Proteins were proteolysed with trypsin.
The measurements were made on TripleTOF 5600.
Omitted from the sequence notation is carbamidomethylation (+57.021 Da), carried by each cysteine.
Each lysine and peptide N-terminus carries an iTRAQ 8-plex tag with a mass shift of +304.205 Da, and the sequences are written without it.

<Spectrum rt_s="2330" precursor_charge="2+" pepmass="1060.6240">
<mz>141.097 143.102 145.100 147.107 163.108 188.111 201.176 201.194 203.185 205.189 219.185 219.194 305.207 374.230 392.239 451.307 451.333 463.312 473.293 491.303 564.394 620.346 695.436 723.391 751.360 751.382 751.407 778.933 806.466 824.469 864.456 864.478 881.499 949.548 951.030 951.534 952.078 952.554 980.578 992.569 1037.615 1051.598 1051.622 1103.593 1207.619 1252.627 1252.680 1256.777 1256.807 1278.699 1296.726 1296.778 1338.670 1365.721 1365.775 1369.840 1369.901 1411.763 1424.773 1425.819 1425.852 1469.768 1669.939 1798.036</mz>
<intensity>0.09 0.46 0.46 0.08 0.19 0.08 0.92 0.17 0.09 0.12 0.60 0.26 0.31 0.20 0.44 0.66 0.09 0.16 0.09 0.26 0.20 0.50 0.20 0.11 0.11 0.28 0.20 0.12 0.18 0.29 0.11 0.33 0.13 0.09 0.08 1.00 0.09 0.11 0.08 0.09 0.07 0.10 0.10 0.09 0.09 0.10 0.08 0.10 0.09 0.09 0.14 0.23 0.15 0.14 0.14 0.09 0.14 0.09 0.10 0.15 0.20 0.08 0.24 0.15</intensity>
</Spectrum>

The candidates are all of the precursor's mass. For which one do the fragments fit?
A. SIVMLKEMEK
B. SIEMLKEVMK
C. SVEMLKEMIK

C, peptide SVEMLKEMIK.

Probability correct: 0.99
Identified fragments: y1 at 451.307; b3 at 620.346; b1 at 392.239; b5 at 864.478; y4 at 824.469; b2 at 491.303; b9 at 1669.939; b6 at 1296.778; y3 at 695.436; b4 at 751.407; y2 at 564.394; y4-H2O at 806.466; a2 at 463.312; b7 at 1425.819; b8++ at 778.933; parent-H2O++ at 1051.622; y5 at 1256.777; b2-H2O at 473.293; y6 at 1369.840